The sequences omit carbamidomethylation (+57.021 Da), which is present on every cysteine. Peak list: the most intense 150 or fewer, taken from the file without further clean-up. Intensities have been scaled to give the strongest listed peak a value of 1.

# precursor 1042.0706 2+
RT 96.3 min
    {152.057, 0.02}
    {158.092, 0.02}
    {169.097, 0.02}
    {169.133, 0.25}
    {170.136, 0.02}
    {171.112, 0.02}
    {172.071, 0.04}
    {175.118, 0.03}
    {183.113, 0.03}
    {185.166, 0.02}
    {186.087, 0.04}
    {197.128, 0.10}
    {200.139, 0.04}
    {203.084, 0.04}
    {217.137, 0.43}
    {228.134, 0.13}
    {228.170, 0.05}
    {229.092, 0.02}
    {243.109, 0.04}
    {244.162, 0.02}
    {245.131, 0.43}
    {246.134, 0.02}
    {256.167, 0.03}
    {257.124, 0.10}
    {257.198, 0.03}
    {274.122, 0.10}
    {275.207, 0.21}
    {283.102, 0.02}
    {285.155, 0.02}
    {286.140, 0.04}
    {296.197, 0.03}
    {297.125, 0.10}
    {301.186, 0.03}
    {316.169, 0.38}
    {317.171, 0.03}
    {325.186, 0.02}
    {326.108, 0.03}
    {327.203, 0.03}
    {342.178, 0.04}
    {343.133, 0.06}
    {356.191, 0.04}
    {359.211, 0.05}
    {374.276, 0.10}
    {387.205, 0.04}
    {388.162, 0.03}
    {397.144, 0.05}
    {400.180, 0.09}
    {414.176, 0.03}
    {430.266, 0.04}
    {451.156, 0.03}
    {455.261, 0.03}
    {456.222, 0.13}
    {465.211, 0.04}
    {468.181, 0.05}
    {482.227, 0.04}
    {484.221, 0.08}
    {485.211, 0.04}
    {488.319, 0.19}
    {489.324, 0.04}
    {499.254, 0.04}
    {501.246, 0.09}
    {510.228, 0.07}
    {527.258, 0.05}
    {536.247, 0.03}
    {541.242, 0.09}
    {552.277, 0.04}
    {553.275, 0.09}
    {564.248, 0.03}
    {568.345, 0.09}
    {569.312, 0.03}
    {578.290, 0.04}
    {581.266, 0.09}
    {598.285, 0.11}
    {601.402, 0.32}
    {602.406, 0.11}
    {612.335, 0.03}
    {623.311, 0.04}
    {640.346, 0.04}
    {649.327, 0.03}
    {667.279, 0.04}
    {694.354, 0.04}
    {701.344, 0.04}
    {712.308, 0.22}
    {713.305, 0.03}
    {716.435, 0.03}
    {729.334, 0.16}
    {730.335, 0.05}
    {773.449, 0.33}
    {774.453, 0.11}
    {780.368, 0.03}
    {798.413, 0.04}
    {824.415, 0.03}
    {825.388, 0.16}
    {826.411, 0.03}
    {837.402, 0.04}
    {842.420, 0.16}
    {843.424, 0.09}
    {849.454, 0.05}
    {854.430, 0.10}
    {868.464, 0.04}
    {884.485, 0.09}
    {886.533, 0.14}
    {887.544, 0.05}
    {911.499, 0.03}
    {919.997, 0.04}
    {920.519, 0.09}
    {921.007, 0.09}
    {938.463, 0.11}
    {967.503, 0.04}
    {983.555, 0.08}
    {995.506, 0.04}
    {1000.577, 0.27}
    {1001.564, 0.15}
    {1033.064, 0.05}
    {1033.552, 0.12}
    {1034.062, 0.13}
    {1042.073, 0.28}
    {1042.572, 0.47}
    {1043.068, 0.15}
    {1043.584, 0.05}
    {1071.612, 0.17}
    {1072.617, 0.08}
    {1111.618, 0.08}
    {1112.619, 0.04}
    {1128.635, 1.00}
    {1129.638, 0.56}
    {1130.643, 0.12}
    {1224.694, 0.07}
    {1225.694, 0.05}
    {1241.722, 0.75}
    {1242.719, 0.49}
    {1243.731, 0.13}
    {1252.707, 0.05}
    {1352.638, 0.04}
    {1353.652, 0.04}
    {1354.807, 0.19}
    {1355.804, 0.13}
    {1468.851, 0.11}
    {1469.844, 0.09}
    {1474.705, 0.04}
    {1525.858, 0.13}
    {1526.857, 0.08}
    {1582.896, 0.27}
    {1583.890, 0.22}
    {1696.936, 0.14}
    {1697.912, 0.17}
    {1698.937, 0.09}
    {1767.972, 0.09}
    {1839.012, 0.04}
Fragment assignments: y11 = 1128.64 | y12 = 1241.72 | y11 iso1 = 1129.64 | y12 iso1 = 1242.72 | precursor++ iso1 = 1042.57 | b2 = 245.13 | a2 = 217.14 | b3 = 316.17 | y7 = 773.45 | y5 = 601.40 | precursor++ = 1042.07 | y16 = 1582.90 | y9 = 1000.58 | y16 iso1 = 1583.89 | b8-NH3 = 712.31 | y2 = 275.21 | y13 = 1354.81 | y4 = 488.32 | y10 = 1071.61 | b9 = 842.42 | b9-NH3 = 825.39 | b8 = 729.33 | precursor++ iso2 = 1043.07 | y8 = 886.53 | y17 = 1696.94 | int(NI) = 228.13 | precursor-NH3++ iso1 = 1034.06 | y13 iso1 = 1355.80 | y12 iso2 = 1243.73 | y15 = 1525.86 | y11 iso2 = 1130.64 | precursor-NH3++ = 1033.55 | y14 = 1468.85 | y5 iso1 = 602.41 | y7 iso1 = 774.45 | b10-NH3 = 938.46 | int(AAN) = 257.12 | int(MAA) = 274.12 | y3 = 374.28 | y14 iso1 = 1469.84 | b6-NH3 = 541.24 | y18 = 1767.97 | b5 = 501.25 | b9 iso1 = 843.42 | y18++ = 884.49 | int(NIGD) = 400.18 | b5-NH3 = 484.22 | y11-NH3 = 1111.62 | y10 iso1 = 1072.62 | y15 iso1 = 1526.86 | y9-NH3 = 983.56 | y12-NH3 = 1224.69 | int(NGGN) = 343.13 | int(VK) = 228.17 | a4 = 359.21 | precursor-H2O++ = 1033.06 | b8 iso1 = 730.34 | y8 iso1 = 887.54 | y12-NH3 iso1 = 1225.69 | y19++ = 920.00 | int(MA) = 203.08 | int(LGAN) = 356.19 | int(AN) = 186.09 | int(GGNI) = 342.18 | y19 = 1839.01 | int(NI-CO) = 200.14 | y4 iso1 = 489.32 | int(NG) = 172.07 | int(ANG) = 243.11 | y11-NH3 iso1 = 1112.62 | b4 = 387.21 | b11-NH3 = 995.51 | int(IGD) = 286.14 | y6 = 716.44 | y19-NH3++ = 911.50 | int(MAAN) = 388.16 | b9-H2O = 824.42 | int(LNV) = 327.20 | b3 iso1 = 317.17 | y2-H2O = 257.20 | int(GNI) = 285.16 | int(LG) = 171.11 | b2 iso1 = 246.13 | int(NGG) = 229.09 | int(AN-CO) = 158.09
Assignment: IMAANGGNILGANIGDLNVKK
Match confidence: high
Other possibilities: none in contention
Elemental formula: C89H155N27O28S
Precursor error: +0.5 ppm
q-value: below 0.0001
Protein: Lipoprotein (SPO0504, Q5LW39)
Location: 162-182
Organism: Ruegeria pomeroyi
Precursor neutral mass: 2082.127 Da
Order not fixed by the main ion series: I1-M2

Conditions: Organisms in this study: Alteromonas macleodii and Ruegeria pomeroyi DSS-3. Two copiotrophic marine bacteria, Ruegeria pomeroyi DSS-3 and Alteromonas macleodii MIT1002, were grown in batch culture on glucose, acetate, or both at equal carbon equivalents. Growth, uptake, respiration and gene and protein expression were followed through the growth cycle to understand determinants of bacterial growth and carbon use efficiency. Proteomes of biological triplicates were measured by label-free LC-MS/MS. Digest: trypsin. The experiment used Orbitrap Fusion as its mass spectrometer.